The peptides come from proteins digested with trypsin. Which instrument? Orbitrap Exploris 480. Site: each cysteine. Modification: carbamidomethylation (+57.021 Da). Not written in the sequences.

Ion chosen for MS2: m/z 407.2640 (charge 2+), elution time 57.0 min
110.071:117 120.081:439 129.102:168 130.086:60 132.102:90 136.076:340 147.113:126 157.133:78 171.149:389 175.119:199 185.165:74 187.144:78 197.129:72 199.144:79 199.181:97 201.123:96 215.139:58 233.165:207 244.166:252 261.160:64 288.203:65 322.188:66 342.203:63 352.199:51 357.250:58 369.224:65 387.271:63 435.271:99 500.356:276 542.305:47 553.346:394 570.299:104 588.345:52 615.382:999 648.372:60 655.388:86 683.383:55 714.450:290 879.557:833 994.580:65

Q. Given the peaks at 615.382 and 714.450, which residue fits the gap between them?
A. The peaks are 99.068 apart, matching valine (V) with residue mass 99.068.

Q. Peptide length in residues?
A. Residues: 7.

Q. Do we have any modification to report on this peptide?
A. No reportable modification.

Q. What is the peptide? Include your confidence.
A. VVDLLVR
Reliability: 99%

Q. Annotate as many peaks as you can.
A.
- 171.149: a2
- 175.119: y1
- 199.144: b2
- 342.203: int. DLL
- 387.271: y3
- 500.356: y4
- 615.382: y5
- 714.450: y6

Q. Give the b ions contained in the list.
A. b2.

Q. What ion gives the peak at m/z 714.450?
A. m/z 714.450 is identified as y6, representing the last 6 residues (VDLLVR), charge 1+.

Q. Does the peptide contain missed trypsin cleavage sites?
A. No site was missed.

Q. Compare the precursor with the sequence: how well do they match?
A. By calculation the m/z is 407.2633, which means an error of +1.8 ppm.